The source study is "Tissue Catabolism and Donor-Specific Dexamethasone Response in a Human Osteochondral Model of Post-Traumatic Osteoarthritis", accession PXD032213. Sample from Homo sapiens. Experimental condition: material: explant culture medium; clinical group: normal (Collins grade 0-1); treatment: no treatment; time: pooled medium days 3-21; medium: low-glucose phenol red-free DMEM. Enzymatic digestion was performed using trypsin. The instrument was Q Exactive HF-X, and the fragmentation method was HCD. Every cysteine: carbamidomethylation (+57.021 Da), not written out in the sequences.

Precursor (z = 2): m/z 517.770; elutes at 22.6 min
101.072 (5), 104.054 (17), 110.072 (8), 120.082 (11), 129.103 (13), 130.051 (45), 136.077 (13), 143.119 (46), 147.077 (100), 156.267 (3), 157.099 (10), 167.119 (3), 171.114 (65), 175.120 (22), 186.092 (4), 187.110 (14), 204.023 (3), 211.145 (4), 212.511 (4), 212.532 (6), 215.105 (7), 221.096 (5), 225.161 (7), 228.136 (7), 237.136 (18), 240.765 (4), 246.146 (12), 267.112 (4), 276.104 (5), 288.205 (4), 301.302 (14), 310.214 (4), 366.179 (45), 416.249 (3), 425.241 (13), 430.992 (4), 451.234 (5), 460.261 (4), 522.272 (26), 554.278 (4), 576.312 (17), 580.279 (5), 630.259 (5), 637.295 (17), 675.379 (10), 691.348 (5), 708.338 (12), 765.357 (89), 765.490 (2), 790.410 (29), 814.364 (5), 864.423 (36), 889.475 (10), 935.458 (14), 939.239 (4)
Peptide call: VAVGADAFER (confident, 99%)
Intensity explained: 44% | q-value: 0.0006 | Source protein: Matrix remodeling-associated protein 8 (MXRA8, Q9BRK3) | Location: 243-252 | Species: Homo sapiens | Measured neutral mass: 1033.525 Da | Residues the ladder does not order: F8-E9
Peak labels: 175.12 = y1 | 451.23 = y3 | 522.27 = y4 | 637.30 = y5 | 708.34 = y6 | 765.36 = y7 | 864.42 = y8 | 935.46 = y9 | 171.11 = b2 | 143.12 = a2 | 129.10 = int VG-CO | 157.10 = int VG | 228.14 = int AVG | 120.08 = immonium F